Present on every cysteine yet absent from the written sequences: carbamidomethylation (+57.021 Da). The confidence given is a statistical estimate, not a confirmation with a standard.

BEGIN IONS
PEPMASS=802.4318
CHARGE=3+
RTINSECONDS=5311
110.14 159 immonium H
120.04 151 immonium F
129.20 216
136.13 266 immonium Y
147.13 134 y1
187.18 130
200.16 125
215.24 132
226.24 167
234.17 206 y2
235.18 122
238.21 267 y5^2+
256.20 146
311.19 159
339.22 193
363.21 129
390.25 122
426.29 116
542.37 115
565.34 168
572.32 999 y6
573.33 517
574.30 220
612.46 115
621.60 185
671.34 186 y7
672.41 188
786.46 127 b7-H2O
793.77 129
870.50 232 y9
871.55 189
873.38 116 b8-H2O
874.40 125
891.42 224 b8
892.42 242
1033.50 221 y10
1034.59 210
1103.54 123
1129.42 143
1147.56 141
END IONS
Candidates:
1. IHGFYSVSPASLIYAQVPGAISK, 90%
Mods: none
Formula: C113H173N27O31
Theoretical neutral mass: 2404.2791 Da
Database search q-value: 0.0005
Order not shown by the fragments: I1-S8, P9-I13, A15-Q16, G19-I21

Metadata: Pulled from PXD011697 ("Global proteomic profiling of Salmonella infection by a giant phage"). Experimental condition: organism: Salmonella enterica serovar Typhimurium; material: cells; medium: M9CA medium with glucose. The peptides result from digestion with trypsin. Mass spectrometer: Orbitrap Fusion Lumos. Fragment masses are of low resolution, good to about 0.5 m/z.